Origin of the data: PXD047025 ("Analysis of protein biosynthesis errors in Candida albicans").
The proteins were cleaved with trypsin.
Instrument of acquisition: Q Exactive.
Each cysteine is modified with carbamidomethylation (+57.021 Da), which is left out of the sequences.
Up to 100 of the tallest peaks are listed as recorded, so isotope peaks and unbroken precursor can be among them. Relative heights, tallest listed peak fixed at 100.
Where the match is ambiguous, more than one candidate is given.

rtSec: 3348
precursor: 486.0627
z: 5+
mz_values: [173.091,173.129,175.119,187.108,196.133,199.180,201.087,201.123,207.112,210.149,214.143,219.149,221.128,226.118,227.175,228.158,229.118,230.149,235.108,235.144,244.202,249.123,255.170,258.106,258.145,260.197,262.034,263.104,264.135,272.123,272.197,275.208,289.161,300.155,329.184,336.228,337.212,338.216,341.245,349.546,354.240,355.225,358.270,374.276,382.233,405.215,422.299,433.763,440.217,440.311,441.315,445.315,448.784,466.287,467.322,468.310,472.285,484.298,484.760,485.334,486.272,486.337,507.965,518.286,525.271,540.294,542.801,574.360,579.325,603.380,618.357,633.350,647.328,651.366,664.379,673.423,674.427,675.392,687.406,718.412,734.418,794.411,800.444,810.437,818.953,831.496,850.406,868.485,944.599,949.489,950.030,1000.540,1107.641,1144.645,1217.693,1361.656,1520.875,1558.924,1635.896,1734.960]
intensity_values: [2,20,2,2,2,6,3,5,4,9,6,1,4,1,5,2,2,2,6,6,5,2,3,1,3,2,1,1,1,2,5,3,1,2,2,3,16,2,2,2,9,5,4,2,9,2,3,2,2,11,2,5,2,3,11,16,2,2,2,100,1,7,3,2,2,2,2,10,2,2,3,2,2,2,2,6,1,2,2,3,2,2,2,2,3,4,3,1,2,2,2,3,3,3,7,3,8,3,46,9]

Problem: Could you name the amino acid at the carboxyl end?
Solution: K, lysine.

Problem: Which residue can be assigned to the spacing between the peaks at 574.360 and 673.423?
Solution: The difference is 99.063, which corresponds to valine (V), residue mass 99.068.

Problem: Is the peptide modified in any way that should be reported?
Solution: None to report.

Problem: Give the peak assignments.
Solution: 275.208 is y2, 374.276 is y3, 445.315 is y4, 574.360 is y5, 673.423 is y6, 337.212 is y6(2+), 1144.645 is y10, 687.406 is y12(2+), 1520.875 is y13, 1635.896 is y14, 1734.960 is y15, 633.350 is y16(3+), 201.123 is b2, 258.145 is b3, 329.184 is b4, 440.217 is b5-H2O, 173.129 is a2, 230.149 is a3, 258.106 is int GAE, 272.123 is int AEA, 300.155 is int VEA, 674.427 is y6+i

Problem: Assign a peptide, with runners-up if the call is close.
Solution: SLGAEAYVDFTKDKDIVEAVKK (high)

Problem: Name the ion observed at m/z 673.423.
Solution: The signal at m/z 673.423 corresponds to y6, namely the last 6 residues (VEAVKK), charge 1+.

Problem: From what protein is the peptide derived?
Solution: Alcohol dehydrogenase 1 (ADH1, P43067), residues 215 to 236 (not unique: other genes encoding it, 1).

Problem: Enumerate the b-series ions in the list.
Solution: b2, b3 and b4.

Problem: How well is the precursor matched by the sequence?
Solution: The computed m/z is 486.0621; the error is therefore +1.3 ppm.